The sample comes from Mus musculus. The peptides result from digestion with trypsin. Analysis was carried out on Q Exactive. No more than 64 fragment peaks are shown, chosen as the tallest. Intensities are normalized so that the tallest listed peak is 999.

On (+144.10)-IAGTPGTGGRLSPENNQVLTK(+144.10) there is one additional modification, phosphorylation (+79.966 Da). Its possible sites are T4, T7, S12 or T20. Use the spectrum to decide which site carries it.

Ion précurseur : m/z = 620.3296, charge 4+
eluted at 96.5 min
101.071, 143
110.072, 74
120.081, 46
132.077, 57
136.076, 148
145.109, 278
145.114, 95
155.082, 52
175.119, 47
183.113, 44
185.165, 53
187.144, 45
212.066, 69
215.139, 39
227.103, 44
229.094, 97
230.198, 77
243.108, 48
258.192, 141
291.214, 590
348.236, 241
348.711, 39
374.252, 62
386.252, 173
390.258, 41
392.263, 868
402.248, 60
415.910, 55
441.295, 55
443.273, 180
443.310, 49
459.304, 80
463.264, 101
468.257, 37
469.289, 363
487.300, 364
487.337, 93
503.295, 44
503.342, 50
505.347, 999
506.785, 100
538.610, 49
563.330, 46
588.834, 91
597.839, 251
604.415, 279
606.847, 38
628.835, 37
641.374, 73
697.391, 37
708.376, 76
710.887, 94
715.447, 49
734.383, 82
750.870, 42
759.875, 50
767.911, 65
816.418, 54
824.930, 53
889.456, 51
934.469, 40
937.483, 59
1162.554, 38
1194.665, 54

Ion(s) b10++ at 506.785 and b11++ at 563.330: match for S12, no match for T7. The signal assigned to b4+ at 487.300, b10++ at 506.785 and b6+ at 641.374 is compatible with S12 and not with T4. y2+ at 392.263, y3+ at 505.347 and y4+ at 604.415: consistent with S12, not with T20. (+144.10)-IAGTPGTGGRLS(+79.97)PENNQVLTK(+144.10), modified at S12.

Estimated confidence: 0.99
Interpreted peaks:
- 101.071: imm(Q)
- 145.109: intact tag
- 155.082: int PG
- 187.144: int LT-CO
- 215.139: int LT
- 227.103: int PE
- 229.094: int NN
- 230.198: a1+
- 243.108: int NQ
- 258.192: b1+
- 291.214: y1+
- 374.252: y2-H2O+
- 386.252: b3+
- 392.263: y2+
- 459.304: a4+
- 469.289: b4-H2O+
- 487.300: b4+
- 487.337: y3-H2O+
- 505.347: y3+
- 506.785: b10++
- 563.330: b11++
- 597.839: b12-H3PO4++
- 604.415: y4+
- 641.374: b6+
- 710.887: b14-H3PO4++
- 715.447: y5-NH3+
- 750.870: b14-H2O++
- 759.875: b14++
- 767.911: b15-H3PO4++
- 824.930: b16-H3PO4++
- 1194.665: b12-H3PO4+